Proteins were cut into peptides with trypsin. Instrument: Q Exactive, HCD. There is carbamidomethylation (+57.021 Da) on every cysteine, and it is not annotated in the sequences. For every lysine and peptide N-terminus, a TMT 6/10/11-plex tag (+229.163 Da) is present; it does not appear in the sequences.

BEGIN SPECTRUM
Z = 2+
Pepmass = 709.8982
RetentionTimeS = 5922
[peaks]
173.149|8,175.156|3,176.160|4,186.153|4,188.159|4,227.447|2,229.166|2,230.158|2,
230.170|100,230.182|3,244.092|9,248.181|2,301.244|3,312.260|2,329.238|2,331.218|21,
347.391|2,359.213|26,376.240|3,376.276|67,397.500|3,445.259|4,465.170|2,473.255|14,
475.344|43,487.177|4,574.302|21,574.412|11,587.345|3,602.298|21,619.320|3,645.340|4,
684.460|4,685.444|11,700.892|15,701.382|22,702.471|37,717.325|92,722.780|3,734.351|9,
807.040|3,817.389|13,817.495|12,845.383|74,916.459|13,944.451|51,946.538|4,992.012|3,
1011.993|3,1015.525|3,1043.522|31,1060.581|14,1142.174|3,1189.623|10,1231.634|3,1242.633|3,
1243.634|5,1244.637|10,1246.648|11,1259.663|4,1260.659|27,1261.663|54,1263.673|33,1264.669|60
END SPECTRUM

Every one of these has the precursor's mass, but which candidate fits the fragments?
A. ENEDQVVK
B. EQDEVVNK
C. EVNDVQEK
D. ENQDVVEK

Option A. Matched b and y fragment ions: 14 for A, 6 for B, 4 for C and 6 for D.

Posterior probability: 99%
Fragment assignments: 230.170 = whole tag, 717.325 = b4, 845.383 = b5, 376.276 = y1, 944.451 = b6, 475.344 = y2, 702.471 = y4, 1043.522 = b7, 359.213 = b1, 701.382 = precursor-NH3 2+, 602.298 = b3, 331.218 = a1, 574.302 = a3, 700.892 = precursor-H2O 2+, 473.255 = b2, 1060.581 = y7, 916.459 = a6, 817.389 = a5, 817.495 = y5, 574.412 = y3, 685.444 = y4-NH3, 244.092 = internal-NE, 946.538 = y6, 487.177 = internal-NEDQ, 684.460 = y4-H2O, 445.259 = a2, 1015.525 = a7